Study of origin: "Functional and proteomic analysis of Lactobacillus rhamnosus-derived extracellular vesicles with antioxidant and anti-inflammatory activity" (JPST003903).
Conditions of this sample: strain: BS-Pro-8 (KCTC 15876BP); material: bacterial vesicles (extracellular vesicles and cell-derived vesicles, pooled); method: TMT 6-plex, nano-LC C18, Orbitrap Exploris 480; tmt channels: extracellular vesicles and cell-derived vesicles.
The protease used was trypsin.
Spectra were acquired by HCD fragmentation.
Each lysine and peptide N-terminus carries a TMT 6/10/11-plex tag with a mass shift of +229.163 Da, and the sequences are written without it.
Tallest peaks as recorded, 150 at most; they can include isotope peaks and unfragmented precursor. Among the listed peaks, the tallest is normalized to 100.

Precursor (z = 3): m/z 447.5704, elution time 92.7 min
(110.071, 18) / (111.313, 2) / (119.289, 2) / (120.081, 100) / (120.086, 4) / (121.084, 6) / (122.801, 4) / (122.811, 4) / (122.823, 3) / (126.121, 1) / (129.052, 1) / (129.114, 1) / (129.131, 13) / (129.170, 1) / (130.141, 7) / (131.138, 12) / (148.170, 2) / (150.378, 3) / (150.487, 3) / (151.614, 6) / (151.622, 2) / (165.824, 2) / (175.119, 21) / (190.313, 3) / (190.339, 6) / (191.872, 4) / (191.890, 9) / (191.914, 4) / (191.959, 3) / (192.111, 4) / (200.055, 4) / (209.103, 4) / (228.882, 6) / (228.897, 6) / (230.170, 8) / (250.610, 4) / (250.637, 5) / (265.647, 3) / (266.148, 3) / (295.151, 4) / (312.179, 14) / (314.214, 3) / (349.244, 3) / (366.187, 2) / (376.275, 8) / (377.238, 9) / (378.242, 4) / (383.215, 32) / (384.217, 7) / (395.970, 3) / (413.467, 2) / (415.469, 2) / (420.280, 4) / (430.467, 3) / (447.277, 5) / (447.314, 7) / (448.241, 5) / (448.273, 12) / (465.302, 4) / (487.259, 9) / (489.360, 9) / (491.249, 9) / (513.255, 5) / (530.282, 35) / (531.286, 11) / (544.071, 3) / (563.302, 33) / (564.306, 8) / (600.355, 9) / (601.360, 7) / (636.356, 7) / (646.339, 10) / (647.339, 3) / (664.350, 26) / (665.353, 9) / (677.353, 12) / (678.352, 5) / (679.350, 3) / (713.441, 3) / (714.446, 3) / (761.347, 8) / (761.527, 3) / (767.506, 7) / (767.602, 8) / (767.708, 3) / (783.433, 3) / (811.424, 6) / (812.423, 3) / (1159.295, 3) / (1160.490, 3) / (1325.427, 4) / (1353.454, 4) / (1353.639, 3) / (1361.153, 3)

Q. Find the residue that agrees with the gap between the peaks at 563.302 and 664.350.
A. Gap 101.048: threonine (T), residue mass 101.048.

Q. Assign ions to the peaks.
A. y(1) +R 175.119; y(2) +H 312.179; y(3) +A 383.215; y(3)^2 192.111; y(4) +F 530.282; y(4)^2 265.647; y(5) +F 677.353; b(1) +F 377.238; b(3) +AN(+0.98) 563.302; b(4) +T 664.350; b(5) +F 811.424; y(2)-NH3 295.151; y(3)-NH3 366.187; y(4)-NH3 513.255; b(4)-H2O 646.339; a(1) 349.244; a(2) 420.280; a(4) 636.356; int AH 209.103; H immonium 110.071; F immonium 120.081; R immonium 129.114; cleaved tag 230.170; reporter 126.121; reporter 129.131; reporter 130.141; reporter 131.138; F immonium isotope 121.084; b(1) isotope 378.242; y(3) isotope 384.217; y(4) isotope 531.286; b(3) isotope 564.306; b(4)-H2O isotope 647.339; b(4) isotope 665.353; y(5) isotope 678.352; y(5) 2nd isotope 679.350; b(5) isotope 812.423

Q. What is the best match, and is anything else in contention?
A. FAN(+0.98)TFFAHR (0.98)

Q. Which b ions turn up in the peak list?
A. b1, b3, b4 and b5.

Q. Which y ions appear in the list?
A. y1, y2, y3, y4 and y5.

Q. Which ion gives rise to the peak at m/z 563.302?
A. Ion b(3) is the peak at m/z 563.302: the first 3 residues (FAN), charge 1+.

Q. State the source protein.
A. PTS fructose transporter subunit IIC (CYJ91_11235, A0AAP8LV73), residues 115 to 123 (not unique: other genes encoding it, 2).